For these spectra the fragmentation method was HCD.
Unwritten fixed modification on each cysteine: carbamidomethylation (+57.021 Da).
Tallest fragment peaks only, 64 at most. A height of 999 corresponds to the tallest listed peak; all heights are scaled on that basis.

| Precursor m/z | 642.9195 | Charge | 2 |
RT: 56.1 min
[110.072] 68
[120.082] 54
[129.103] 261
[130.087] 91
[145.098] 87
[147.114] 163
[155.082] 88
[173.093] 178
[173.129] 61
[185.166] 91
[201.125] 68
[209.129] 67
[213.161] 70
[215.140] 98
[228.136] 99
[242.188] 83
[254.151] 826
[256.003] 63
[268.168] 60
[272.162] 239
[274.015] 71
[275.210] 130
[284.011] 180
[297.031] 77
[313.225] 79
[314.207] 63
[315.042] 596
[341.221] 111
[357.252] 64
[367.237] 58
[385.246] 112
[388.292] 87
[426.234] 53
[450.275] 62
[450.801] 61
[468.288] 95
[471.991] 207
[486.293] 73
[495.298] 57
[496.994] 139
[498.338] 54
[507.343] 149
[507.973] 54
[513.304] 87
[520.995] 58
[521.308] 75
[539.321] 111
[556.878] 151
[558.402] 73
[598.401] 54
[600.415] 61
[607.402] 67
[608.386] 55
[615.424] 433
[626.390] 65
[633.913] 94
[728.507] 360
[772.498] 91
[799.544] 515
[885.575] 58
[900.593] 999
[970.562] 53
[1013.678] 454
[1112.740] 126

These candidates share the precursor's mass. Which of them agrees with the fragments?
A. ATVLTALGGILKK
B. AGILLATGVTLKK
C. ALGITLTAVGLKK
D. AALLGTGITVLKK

ATVLTALGGILKK (A).

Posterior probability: 0.99
Assigned peaks: 147.114 y1 | 275.210 y2 | 388.292 y3 | 558.402 y5 | 615.424 y6 | 728.507 y7 | 799.544 y8 | 900.593 y9 | 450.801 y9^2+ | 1013.678 y10 | 507.343 y10^2+ | 1112.740 y11 | 556.878 y11^2+ | 607.402 y12^2+ | 173.093 b2 | 272.162 b3 | 385.246 b4 | 486.293 b5 | 129.103 y1-H2O | 130.087 y1-NH3 | 598.401 y6-NH3 | 498.338 y10-H2O^2+ | 155.082 b2-H2O | 254.151 b3-H2O | 367.237 b4-H2O | 468.288 b5-H2O | 539.321 b6-H2O | 145.098 a2 | 357.252 a4 | 633.913 parent-H2O^2+ | 173.129 int(TV-CO) | 185.166 int(VL-CO) | 201.125 int(TV) | 213.161 int(VL) | 215.140 int(LT) | 228.136 int(LGG) | 242.188 int(LK) | 314.207 int(TVL) | 341.221 int(LGGI)